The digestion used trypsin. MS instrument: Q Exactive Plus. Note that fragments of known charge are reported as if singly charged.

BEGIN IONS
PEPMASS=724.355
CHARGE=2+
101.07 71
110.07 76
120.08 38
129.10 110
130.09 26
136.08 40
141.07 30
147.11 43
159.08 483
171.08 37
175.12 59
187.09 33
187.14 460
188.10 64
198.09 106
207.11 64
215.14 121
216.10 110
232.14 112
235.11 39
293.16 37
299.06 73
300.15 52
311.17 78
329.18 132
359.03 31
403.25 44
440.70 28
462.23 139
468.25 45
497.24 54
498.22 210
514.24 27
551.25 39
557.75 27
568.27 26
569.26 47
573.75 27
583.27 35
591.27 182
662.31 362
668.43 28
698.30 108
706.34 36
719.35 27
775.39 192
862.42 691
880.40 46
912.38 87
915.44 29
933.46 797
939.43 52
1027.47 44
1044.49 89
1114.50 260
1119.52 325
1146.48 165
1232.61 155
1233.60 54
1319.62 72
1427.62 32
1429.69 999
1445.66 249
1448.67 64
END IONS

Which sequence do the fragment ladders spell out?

A precursor at m/z 724.355 with charge 2+ means a neutral mass of 1446.695 Da.

y ions, from the C-terminus, starting at water plus a proton (19.018):
y1 175.12: +156.10 = R
y2 232.14: +57.02 = G
y4 462.23: +230.09 = possibly E + T, or M + V (order not shown)
y5 591.27: +129.04 = E
y6 662.31: +71.04 = A
y7 775.39: +113.08 = L/I
y8 862.42: +87.03 = S
y9 933.46: +71.04 = A
y10 1119.52: +186.06 = E(+57.02)
y11 1232.61: +113.09 = L/I
y12 1319.62: +87.01 = S
Taking the last y ion from MH+ leaves 128.08 = Q

With a proton (1.007) as the starting point, the b ladder from the N-terminus reads:
b2 216.10: +215.09 = possibly N + T, or Q + S (order not shown)
b3 329.18: +113.08 = L/I

Sequence with mass gaps: QSLE[Carbamidomethyl]ASLAE<gap 230.09>GR. Each L may be isoleucine.

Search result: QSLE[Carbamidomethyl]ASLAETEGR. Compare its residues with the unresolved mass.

230.09 = TE (calculated 230.090)
Peptide mass: 1446.695 Da (calculated).

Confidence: 0.90
Fragment annotation: 933.46 y9 | 862.42 y8 | 159.08 internal AS | 662.31 y6 | 1119.52 y10 | 498.22 b4-NH3 | 775.39 y7 | 591.27 y5 | 1232.61 y11 | 462.23 y4 | 329.18 b3 | 232.14 y2 | 216.10 b2 | 198.09 b2-H2O | 311.17 b3-H2O | 1319.62 y12 | 101.07 a1 | 188.10 a2 | 175.12 y1 | 497.24 b4-H2O | 300.15 internal LE[Carbamidomethyl] | 569.26 b5-NH3 | 551.25 y10-H2O²⁺ | 141.07 internal AS-H2O | 915.44 y9-H2O | 568.27 b5-H2O